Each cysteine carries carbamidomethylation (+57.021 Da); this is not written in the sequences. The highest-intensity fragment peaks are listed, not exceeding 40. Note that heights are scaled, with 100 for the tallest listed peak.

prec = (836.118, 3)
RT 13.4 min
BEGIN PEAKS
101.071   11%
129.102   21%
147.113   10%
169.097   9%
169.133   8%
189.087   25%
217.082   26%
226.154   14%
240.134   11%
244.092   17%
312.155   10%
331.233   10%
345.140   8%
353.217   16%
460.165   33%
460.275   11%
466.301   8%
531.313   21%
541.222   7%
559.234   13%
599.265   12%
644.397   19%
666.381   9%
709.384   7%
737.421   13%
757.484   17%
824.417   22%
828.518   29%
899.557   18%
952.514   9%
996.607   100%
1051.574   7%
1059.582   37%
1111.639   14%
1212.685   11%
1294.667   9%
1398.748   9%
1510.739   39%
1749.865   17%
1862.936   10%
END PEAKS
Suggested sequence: SEQDVKPKPVDATDPAALIAEALK - near certain
Calculated mass: 2505.3326 Da; Intensity explained: 84%; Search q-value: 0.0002; Precursor neutral mass: 2505.332 Da; Order taken from the database: S1-E2, K6-V10, D11-A12, A22-L23
Annotated peaks: 101.071: imm(Q), 129.102: y1-H2O, 147.113: y1, 169.097: internal-PA, 189.087: a2, 217.082: b2, 226.154: internal-KP, 240.134: internal-PAA, 244.092: internal-QD, 312.155: internal-PVD, 331.233: y3, 345.140: b3, 353.217: internal-PAAL, 460.165: b4, 460.275: y4, 466.301: internal-PAALI, 531.313: y5, 541.222: b5-H2O, 559.234: b5, 599.265: internal-PVDATD, 644.397: y6, 757.484: y7, 828.518: y8, 899.557: y9, 996.607: y10, 1111.639: y11, 1212.685: y12, 1294.667: b12, 1398.748: y14, 1510.739: b14, 1749.865: b17, 1862.936: b18

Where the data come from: The proteins had been digested by trypsin. The experiment used Orbitrap Fusion Lumos as its mass spectrometer.